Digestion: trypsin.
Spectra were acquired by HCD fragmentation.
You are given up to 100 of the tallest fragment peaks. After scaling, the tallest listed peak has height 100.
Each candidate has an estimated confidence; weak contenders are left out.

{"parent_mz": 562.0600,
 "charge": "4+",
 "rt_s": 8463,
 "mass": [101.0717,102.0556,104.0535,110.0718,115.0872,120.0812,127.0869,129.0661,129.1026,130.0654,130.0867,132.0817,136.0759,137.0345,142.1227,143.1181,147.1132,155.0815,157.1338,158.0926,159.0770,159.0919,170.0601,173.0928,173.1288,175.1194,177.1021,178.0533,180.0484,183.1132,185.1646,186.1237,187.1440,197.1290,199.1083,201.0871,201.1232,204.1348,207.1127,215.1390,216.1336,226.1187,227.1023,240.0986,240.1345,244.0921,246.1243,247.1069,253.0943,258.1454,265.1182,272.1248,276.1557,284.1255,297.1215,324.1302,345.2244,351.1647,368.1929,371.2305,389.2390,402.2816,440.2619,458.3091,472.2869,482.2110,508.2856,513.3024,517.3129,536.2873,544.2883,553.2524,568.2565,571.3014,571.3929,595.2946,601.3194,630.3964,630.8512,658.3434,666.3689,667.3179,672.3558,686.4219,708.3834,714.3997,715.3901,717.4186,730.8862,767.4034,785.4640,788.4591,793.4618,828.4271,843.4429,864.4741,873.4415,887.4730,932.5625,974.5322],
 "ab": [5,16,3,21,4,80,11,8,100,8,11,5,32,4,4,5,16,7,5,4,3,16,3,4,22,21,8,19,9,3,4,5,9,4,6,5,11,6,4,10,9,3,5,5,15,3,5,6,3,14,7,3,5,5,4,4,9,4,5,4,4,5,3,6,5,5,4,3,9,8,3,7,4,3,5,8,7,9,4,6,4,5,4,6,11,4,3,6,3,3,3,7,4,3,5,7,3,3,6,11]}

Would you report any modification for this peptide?
No modifications to list.

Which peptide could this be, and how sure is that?
  LTEKELAEAASKWAAEKLEK [firm]

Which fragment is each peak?
102.0556 = imm. E, 129.1026 = y1-H2O, 130.0867 = y1-NH3, 147.1132 = y1, 159.0919 = imm. W, 187.1440 = a2, 197.1290 = b2-H2O, 215.1390 = b2, 216.1336 = y5+++, 258.1454 = y2-H2O, 276.1557 = y2, 371.2305 = y3-H2O, 389.2390 = y3, 601.3194 = b5, 630.8512 = y11++, 666.3689 = y12++, 714.3997 = b6, 717.4186 = y6, 730.8862 = y13++, 788.4591 = y7, 887.4730 = y16++, 974.5322 = y8

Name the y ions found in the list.
y1, y2, y3, y5, y6, y7, y8, y11, y12, y13 and y16.

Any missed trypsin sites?
n = 3; after K4, K12 and K17.